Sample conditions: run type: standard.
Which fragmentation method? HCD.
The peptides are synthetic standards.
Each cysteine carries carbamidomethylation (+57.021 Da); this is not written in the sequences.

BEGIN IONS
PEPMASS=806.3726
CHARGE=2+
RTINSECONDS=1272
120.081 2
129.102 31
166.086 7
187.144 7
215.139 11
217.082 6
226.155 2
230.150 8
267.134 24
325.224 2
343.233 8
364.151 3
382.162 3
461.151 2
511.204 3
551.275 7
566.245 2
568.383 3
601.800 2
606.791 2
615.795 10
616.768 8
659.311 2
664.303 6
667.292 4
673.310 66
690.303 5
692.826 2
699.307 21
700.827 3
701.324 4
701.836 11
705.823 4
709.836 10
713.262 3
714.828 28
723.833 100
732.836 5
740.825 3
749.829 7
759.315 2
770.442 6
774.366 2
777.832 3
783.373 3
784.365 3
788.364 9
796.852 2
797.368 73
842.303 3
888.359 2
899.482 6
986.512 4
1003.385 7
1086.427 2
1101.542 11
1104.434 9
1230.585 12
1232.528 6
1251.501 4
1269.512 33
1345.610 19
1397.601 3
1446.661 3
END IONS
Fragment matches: 166.086: y1; 267.134: y2; 382.162: y3; 511.204: y4; 713.262: y6; 842.303: y7; 1269.512: y11; 1397.601: y12; 699.307: y12 2+; 749.829: y13 2+; 215.139: b2; 343.233: b3; 568.383: b5; 770.442: b7; 899.482: b8; 986.512: b9; 1101.542: b10; 551.275: b10 2+; 1230.585: b11; 615.795: b11 2+; 1345.610: b12; 673.310: b12 2+; 1446.661: b13; 723.833: b13 2+; 364.151: y3-H2O; 1251.501: y11-H2O; 690.303: y12-H2O 2+; 740.825: y13-H2O 2+; 325.224: b3-H2O; 606.791: b11-H2O 2+; 664.303: b12-H2O 2+; 714.828: b13-H2O 2+; 187.144: a2; 797.368: precursor-H2O 2+; 217.082: int ES; 226.155: int KP; 230.150: int TK; 461.151: int ESDE; 120.081: imm(F)
Possible sequences:
#1 LTKPKSDESDEDTF - confident, 99%
Monoisotopic mass: 1610.7312 Da
Share of listed intensity explained: 79%
Neutral mass: 1610.731 Da
Order not shown by the fragments: P4-K5, S6-D7